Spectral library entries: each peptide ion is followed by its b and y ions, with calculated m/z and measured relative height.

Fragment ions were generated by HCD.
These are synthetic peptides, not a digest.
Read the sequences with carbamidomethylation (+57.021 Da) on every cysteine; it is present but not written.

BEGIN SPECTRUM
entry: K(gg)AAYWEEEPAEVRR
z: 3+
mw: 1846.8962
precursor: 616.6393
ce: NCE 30
(175.119 | 0.05) y1,(215.648 | 0.01) y3²⁺,(314.182 | 0.08) b2,(364.214 | 0.15) y6²⁺,(385.219 | 0.08) b3
(428.735 | 0.06) y7²⁺,(430.288 | 0.02) y3,(493.257 | 0.07) y8²⁺,(548.283 | 0.03) b4,(557.778 | 0.09) y9²⁺
(650.818 | 0.28) y10²⁺,(727.421 | 0.08) y6,(732.349 | 0.36) y11²⁺,(734.362 | 0.02) b5,(759.349 | 0.02) b12²⁺
(767.868 | 1.00) y12²⁺,(803.386 | 0.52) y13²⁺,(856.464 | 0.01) y7,(863.405 | 0.01) b6,(992.447 | 0.01) b7
(1121.490 | 0.01) b8
END SPECTRUM

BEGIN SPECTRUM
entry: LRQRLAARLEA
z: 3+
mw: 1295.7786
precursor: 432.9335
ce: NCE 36
(219.098 | 0.03) y2,(270.192 | 0.23) b2,(277.680 | 0.37) b4²⁺,(332.182 | 0.02) y3,(334.222 | 0.03) b5²⁺
(369.740 | 0.13) b6²⁺,(398.251 | 0.11) b3,(405.259 | 0.23) b7²⁺,(450.275 | 0.10) y8²⁺,(483.309 | 0.03) b8²⁺
(488.283 | 0.21) y4,(514.304 | 0.60) y9²⁺,(559.320 | 0.69) y5,(592.355 | 0.03) y10²⁺,(630.357 | 1.00) y6
(743.441 | 0.31) y7,(809.510 | 0.06) b7
END SPECTRUM

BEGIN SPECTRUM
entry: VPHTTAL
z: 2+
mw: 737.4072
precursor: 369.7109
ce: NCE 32
(132.102 | 1.00) y1,(197.128 | 0.11) b2,(203.139 | 0.16) y2,(334.187 | 0.25) b3,(435.235 | 0.04) b4
(536.283 | 0.08) b5,(542.293 | 0.09) y5,(607.320 | 0.11) b6,(639.346 | 0.10) y6
END SPECTRUM

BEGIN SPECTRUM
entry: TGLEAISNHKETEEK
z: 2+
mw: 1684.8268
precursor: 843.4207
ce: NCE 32
(147.113 | 0.12) y1,(272.160 | 0.30) b3,(276.155 | 0.27) y2,(401.203 | 0.38) b4,(405.198 | 0.12) y3
(472.240 | 0.42) b5,(506.246 | 0.25) y4,(607.804 | 0.16) y10²⁺,(635.288 | 0.13) y5,(643.323 | 0.23) y11²⁺
(705.847 | 0.10) b13²⁺,(707.844 | 0.20) y12²⁺,(763.383 | 0.14) y6,(764.386 | 0.24) y13²⁺,(770.368 | 0.13) b14²⁺
(792.897 | 0.10) y14²⁺,(900.442 | 0.20) y7,(1014.485 | 0.17) y8,(1051.553 | 0.14) b10,(1101.517 | 1.00) y9
(1180.596 | 0.08) b11,(1214.601 | 0.26) y10,(1285.638 | 0.41) y11,(1410.686 | 0.11) b13,(1414.681 | 0.22) y12
END SPECTRUM

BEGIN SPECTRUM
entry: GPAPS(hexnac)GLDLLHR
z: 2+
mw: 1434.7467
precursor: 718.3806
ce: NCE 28
(155.081 | 1.00) b2,(175.119 | 0.31) y1,(226.119 | 0.82) b3,(312.178 | 0.25) y2,(323.171 | 0.07) b4
(425.262 | 0.19) y3,(538.346 | 0.47) y4,(605.825 | 0.11) y9²⁺,(653.373 | 0.29) y5,(766.457 | 0.06) y6
(823.478 | 0.38) y7,(1210.643 | 0.29) y9
END SPECTRUM

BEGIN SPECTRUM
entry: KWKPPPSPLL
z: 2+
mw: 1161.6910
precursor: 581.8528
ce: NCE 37
(132.102 | 0.08) y1,(245.186 | 0.19) y2,(315.182 | 0.38) b2,(319.195 | 0.19) b5²⁺,(342.239 | 0.59) y3
(367.721 | 0.12) b6²⁺,(411.237 | 0.17) b7²⁺,(429.271 | 0.09) y4,(443.277 | 0.14) b3,(459.763 | 0.16) b8²⁺
(516.305 | 0.03) b9²⁺,(526.324 | 0.16) y5,(540.329 | 0.14) b4,(623.376 | 1.00) y6,(637.382 | 0.10) b5
(720.429 | 0.87) y7,(734.435 | 0.04) b6,(821.467 | 0.38) b7,(848.524 | 0.18) y8,(1031.604 | 0.04) b9
(1034.603 | 0.06) y9
END SPECTRUM

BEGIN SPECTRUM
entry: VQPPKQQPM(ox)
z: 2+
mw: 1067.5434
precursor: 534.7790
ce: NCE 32
(166.053 | 0.06) y1,(228.134 | 0.34) b2,(263.106 | 0.22) y2,(372.689 | 0.06) y6²⁺,(391.165 | 0.01) y3
(421.215 | 0.77) y7²⁺,(519.223 | 0.02) y4,(647.318 | 0.03) y5,(744.371 | 0.19) y6,(806.452 | 0.02) b7
(841.424 | 1.00) y7
END SPECTRUM

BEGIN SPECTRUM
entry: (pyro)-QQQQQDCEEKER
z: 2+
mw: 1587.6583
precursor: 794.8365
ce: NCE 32
(175.119 | 0.27) y1,(240.098 | 0.59) b2,(304.162 | 0.21) y2,(368.156 | 0.68) b3,(425.690 | 0.12) y6²⁺
(432.257 | 0.24) y3,(483.203 | 0.07) y7²⁺,(496.215 | 0.25) b4,(561.299 | 0.17) y4,(624.274 | 0.09) b5
(690.342 | 0.14) y5,(850.372 | 0.64) y6,(965.399 | 1.00) y7,(1093.458 | 0.39) y8,(1221.516 | 0.19) y9
END SPECTRUM

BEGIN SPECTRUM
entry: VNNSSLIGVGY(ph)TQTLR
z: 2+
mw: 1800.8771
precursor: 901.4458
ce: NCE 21
(175.119 | 0.06) y1,(214.119 | 0.03) b2,(288.203 | 0.02) y2,(328.162 | 0.03) b3,(389.251 | 0.04) y3
(415.194 | 0.05) b4,(502.226 | 0.01) b5,(517.309 | 0.02) y4,(615.310 | 0.13) b6,(618.357 | 0.06) y5
(694.353 | 0.04) y12²⁺,(728.394 | 0.24) b7,(785.415 | 0.06) b8,(794.890 | 0.05) y14²⁺,(851.912 | 0.01) y15²⁺
(861.387 | 0.07) y6,(884.484 | 0.22) b9,(918.408 | 0.69) y7,(941.505 | 0.03) b10,(1017.477 | 0.12) y8
(1074.498 | 1.00) y9,(1184.535 | 0.03) b11,(1187.582 | 0.28) y10,(1300.666 | 0.08) y11,(1387.698 | 0.07) y12
(1474.730 | 0.01) y13
END SPECTRUM

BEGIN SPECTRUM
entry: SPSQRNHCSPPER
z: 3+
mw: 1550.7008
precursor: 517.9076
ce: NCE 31
(175.119 | 0.37) y1,(185.092 | 0.18) b2,(249.637 | 0.14) y4²⁺,(373.169 | 0.17) y6²⁺,(401.214 | 0.16) y3
(404.196 | 0.18) b7²⁺,(484.212 | 0.41) b8²⁺,(498.267 | 0.82) y4,(527.728 | 0.18) b9²⁺,(585.299 | 0.81) y5
(640.799 | 0.22) y10²⁺,(684.315 | 1.00) y11²⁺,(689.302 | 0.21) b12²⁺,(732.842 | 0.12) y12²⁺,(745.330 | 0.30) y6
(807.386 | 0.18) b7
END SPECTRUM